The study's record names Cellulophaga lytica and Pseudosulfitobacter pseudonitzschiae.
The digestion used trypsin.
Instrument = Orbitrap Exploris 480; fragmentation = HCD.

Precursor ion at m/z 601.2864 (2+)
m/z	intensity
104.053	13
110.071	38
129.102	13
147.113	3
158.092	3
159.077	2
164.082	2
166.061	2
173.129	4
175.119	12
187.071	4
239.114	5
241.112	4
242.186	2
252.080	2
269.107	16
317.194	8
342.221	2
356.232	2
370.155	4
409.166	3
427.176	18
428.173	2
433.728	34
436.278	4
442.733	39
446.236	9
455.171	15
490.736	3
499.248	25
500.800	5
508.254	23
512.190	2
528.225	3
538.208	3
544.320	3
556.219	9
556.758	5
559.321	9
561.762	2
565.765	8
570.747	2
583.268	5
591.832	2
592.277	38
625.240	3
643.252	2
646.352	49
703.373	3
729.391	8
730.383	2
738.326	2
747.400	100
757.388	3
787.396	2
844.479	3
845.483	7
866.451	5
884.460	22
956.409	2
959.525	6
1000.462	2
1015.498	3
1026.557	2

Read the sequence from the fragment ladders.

A precursor at m/z 601.2864 with charge 2+ means a neutral mass of 1200.558 Da.

y series | from C-terminus | start H2O + H+ (19.018):
y1 175.119: +156.101 = R
y3 317.194: +142.075 = tentatively A + A
y4 446.236: +129.042 = E
y5 559.321: +113.085 = L/I
y6 646.352: +87.031 = S
y7 747.400: +101.048 = T
y8 884.460: +137.060 = H
y9 1015.498: +131.038 = M
Subtracting the last y ion from MH+: 186.07 = a gap, perhaps W, or A + D, or E + G

b-ion ladder, read starting at the N-terminus, from a single proton (1.007):
b(n) 187.071: +186.064 = a gap, perhaps W, or A + D, or E + G
b(n) 455.171: +268.100 = a gap, perhaps H + M
b(n) 556.219: +101.048 = T
b(n) 643.252: +87.033 = S
b(n) 956.409: +313.157 = a stretch of undetermined residues
From the last b ion up to MH+ less water: 227.15 = a gap, perhaps A + R, or K + V, or L/I + N, or Q + V

Between the cleavages of b 956.409 and y 317.194, by the precursor mass: 71.03 = A
Between the cleavages of b 956.409 and y 175.119, by the precursor mass: 71.04 = A

The steps fix [186.064]MHTSLEAAR, where a mass stands for residues that they leave open. Mass does not tell L from I, so L stands for either.

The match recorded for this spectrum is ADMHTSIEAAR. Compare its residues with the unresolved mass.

Gap 186.064 -> AD (186.064)
The peptide's calculated mass is 1200.556 Da.

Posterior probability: 0.99
Matched peaks: 747.400 is y7, 646.352 is y6, 442.733 is y8++, 592.277 is parent-H2O++, 110.071 is imm(H), 433.728 is y8-H2O++, 499.248 is y9-H2O++, 508.254 is y9++, 884.460 is y8, 427.176 is a4, 269.107 is int(MH), 455.171 is b4, 104.053 is imm(M), 175.119 is y1, 559.321 is y5, 446.236 is y4, 556.219 is b5, 317.194 is y3, 729.391 is y7-H2O, 565.765 is y10++, 239.114 is int(HT), 556.758 is y10-H2O++, 866.451 is y8-H2O, 241.112 is int(MH-CO), 187.071 is b2, 370.155 is int(MHT), 625.240 is b6-H2O, 1015.498 is y9, 538.208 is b5-H2O, 158.092 is y1-NH3, 528.225 is a5, 159.077 is a2, 738.326 is b7-H2O, 956.409 is b9, 643.252 is b6